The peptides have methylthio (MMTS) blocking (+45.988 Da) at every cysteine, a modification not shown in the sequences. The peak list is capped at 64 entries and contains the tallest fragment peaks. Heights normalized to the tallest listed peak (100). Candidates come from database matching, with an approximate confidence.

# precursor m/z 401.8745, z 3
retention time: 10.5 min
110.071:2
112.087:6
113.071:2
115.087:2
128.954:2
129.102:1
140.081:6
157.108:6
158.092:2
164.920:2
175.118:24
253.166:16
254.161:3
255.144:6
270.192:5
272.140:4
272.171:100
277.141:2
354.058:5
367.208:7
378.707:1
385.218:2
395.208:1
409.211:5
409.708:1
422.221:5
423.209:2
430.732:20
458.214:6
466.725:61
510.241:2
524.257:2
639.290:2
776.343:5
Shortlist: {"RHETHRDPR": "99%"}
Formula: C48H78N22O15; Calculated mass: 1202.6017 Da; Matched intensity: 72%; Backbone bonds with an ion: 5 of 8; Source protein: Glutamate synthase [NADH] (GLT1, Q12680); Protein positions: 1650-1658; Neutral mass: 1202.602 Da; Order taken from the database: R1-E3, H5-R6
Matched peaks:
272.171 → y2
466.725 → b7++
175.118 → y1
458.214 → b7-NH3++
112.087 → imm. R-NH3
157.108 → y1-H2O
255.144 → y2-NH3
409.211 → b6++
254.161 → y2-H2O
110.071 → imm. H
158.092 → y1-NH3
423.209 → b3
277.141 → b2-NH3
524.257 → b4
510.241 → THRD internal

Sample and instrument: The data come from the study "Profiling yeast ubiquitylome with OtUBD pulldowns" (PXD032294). The analysed material came from Saccharomyces cerevisiae. Recorded for this sample: material: whole cell lysate, affinity pulldown eluate; medium: YPD; time: mid-exponential phase. Enzymatic digestion was performed using trypsin. Acquisition was done on Q Exactive.